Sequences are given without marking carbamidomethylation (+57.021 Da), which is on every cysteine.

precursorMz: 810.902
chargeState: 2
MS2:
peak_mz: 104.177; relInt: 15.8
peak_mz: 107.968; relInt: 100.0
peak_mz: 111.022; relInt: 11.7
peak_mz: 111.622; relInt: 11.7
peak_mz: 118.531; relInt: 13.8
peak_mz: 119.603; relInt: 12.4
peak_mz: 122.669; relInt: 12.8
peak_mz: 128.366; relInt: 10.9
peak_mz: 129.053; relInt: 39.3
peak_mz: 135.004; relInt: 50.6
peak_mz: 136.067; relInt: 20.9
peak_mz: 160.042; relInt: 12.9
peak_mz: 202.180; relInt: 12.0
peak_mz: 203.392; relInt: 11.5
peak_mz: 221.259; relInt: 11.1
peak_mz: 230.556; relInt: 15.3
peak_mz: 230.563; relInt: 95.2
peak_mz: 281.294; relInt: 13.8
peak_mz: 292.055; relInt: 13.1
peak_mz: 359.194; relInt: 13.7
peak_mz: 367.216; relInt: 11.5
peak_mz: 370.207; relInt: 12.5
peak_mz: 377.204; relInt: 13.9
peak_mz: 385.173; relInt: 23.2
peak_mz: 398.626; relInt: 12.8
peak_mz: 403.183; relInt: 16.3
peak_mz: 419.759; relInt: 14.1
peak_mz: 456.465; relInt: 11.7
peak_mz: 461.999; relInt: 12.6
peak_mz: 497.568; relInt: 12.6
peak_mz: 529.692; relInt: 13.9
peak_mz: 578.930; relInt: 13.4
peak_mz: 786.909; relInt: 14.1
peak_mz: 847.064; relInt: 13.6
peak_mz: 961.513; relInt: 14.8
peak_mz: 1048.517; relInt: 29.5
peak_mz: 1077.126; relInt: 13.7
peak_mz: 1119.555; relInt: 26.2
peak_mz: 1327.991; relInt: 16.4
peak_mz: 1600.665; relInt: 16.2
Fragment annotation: y10 at 1048.517, y11 at 1119.555, y3 at 377.204, y3-H2O at 359.194
What it could be:
#1 VSDSLATESSPAVETK	60%
Precursor neutral mass: 1619.789 Da

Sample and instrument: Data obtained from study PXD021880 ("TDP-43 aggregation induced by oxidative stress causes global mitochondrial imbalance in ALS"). The sample under study is from Mus musculus. Enzyme used for proteolysis: trypsin. What were the spectra measured on? Q Exactive HF. Fragment peaks have been charge-reduced to 1+ wherever their charge could be determined.